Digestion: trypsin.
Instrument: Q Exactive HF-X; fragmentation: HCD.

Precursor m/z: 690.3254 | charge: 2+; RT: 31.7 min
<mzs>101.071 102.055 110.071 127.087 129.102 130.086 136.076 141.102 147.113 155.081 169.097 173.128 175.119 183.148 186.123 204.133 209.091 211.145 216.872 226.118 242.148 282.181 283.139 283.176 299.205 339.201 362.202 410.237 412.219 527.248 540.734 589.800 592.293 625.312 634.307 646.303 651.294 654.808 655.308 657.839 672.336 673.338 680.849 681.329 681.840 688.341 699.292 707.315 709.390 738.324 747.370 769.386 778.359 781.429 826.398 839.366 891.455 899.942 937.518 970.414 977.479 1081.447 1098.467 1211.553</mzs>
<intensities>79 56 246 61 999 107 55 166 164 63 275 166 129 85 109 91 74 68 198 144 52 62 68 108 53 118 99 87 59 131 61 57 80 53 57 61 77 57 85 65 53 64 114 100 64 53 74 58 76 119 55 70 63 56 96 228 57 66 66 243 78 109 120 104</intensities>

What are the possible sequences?
APLQMTSSSDSAGK
Reliability: secure, 99%
Other possibilities: none

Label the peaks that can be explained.
imm Q: 101.071
y1-H2O: 129.102
y1-NH3: 130.086
a2: 141.102
y1: 147.113
b2: 169.097
y2-H2O: 186.123
y2: 204.133
b3: 282.181
internal PLQ: 339.201
y4: 362.202
b4: 410.237
y11-H2O 2+: 540.734
y13-NH3 2+: 646.303
y7: 651.294
y13 2+: 654.808
y13 2+ isotope: 655.308
precursor-H2O 2+: 681.329
y8: 738.324
y9: 839.366
y10: 970.414
y11-NH3: 1081.447
y11: 1098.467
y12: 1211.553

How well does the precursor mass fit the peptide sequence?
Calculated m/z: 690.3272; error: -2.6 ppm.

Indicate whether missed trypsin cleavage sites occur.
No, none.